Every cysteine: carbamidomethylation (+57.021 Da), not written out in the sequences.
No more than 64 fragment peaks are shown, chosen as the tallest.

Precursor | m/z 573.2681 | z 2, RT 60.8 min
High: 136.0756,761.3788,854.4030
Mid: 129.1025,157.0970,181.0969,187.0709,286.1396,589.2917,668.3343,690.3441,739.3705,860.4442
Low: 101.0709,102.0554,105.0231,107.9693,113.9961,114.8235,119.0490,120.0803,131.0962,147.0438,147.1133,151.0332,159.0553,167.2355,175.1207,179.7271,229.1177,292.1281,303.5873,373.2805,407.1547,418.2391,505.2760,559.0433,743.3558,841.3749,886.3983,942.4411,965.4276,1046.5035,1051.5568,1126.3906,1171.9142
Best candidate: YQDAYSSVGR - secure
Mods: none | Chemical formula: C49H72N14O18 | Mass error: +5.9 ppm | Bond coverage: 6 of 9 | Order taken from the database: Y1-Q2, S7-G9
Annotation: 101.07 is Q immonium; 136.08 is Y immonium; 175.12 is y1+; 292.13 is b2+; 407.15 is b3+; 418.24 is y4+; 505.28 is y5+; 668.33 is y6+; 739.37 is y7+; 854.40 is y8+; 965.43 is y9-NH3+
Another precursor seems to contribute: VGEVATGEVER (2+, m/z 573.29): 157.10 is b2+; 286.14 is b3+; 589.29 is y5+; 690.34 is y6+; 743.36 is b8+; 761.38 is y7+; 860.44 is y8+; 1046.50 is y10+

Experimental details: Organism: Physcomitrium patens. The sample: material: protonema; treatment: high light; time: 1 h; mixed genotypes: wild type background (plastid roGFP2 sensor line) and gr1 knockout. Digestion: trypsin. Precursors were fragmented using HCD; instrument: Q Exactive.